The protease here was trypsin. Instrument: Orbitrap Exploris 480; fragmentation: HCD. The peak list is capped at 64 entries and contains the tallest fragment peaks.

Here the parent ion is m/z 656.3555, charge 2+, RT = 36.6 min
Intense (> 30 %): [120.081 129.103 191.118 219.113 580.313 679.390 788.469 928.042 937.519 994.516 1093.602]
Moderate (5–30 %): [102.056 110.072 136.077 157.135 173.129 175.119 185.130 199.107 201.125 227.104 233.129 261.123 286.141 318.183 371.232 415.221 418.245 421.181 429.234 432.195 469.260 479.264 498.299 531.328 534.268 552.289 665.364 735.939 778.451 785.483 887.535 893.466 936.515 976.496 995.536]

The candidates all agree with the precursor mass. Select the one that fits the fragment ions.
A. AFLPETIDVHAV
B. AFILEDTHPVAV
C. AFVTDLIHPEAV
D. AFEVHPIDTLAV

Answer: C
Matched b and y ions: 2 for A, 2 for B, 8 for C and 2 for D.

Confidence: 99%
Annotation: E immonium 102.06, H immonium 110.07, F immonium 120.08, int. VT-CO 173.13, a2 191.12, int. PE-CO 199.11, int. VT 201.13, b2 219.11, int. PE 227.10, b3 318.18, y4 415.22, int. VTDL 429.23, int. DLIH 479.26, y5-H2O 534.27, y6 665.36, y7 778.45, y8 893.47, y9 994.52, y10 1093.60